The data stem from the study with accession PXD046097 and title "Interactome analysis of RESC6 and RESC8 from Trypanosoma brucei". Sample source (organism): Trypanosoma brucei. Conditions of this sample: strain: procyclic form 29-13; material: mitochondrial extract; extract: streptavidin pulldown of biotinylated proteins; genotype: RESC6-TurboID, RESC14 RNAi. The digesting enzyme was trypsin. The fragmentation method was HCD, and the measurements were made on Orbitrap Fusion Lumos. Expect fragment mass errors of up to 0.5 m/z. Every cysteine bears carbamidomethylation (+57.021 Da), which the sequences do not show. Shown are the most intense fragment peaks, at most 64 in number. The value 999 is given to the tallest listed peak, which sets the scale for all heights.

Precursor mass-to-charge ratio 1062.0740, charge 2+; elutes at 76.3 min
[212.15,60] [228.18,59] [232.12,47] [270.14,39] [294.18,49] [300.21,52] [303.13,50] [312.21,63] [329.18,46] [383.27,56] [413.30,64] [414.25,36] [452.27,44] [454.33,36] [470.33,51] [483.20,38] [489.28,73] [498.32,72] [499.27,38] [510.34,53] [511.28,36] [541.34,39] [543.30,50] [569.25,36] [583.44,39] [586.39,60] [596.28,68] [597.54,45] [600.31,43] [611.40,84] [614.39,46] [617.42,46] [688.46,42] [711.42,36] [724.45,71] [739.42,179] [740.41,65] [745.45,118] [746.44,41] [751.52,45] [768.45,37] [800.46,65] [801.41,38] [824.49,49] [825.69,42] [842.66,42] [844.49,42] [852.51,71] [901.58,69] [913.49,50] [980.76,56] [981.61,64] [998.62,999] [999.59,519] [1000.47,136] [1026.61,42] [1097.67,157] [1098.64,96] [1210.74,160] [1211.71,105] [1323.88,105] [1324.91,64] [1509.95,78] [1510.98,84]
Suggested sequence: ACAPTLWILVPGVGAQGGDLK (firm)
Chemical formula: C96H155N25O27S
Share of listed intensity explained: 63%
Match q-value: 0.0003
Source protein: Orotidine 5'-phosphate decarboxylase (Tb05.6E7.750, Q57U85)
Location: 191-211
Organism: Trypanosoma brucei
Annotation:
- 232.12: b2
- 303.13: b3
- 483.20: b5-H2O
- 489.28: y5
- 586.39: a6
- 596.28: b6-H2O
- 600.31: y6-NH3
- 614.39: b6
- 617.42: y6
- 688.46: y7
- 745.45: y8
- 746.44: y8 iso1
- 800.46: b7
- 801.41: b7 iso1
- 844.49: y9
- 901.58: y10
- 913.49: b8
- 981.61: y11-NH3
- 998.62: y11
- 999.59: y11 iso1
- 1026.61: b9
- 1097.67: y12
- 1098.64: y12 iso1
- 1210.74: y13
- 1211.71: y13 iso1
- 1323.88: y14
- 1324.91: y14 iso1
- 1509.95: y15
- 1510.98: y15 iso1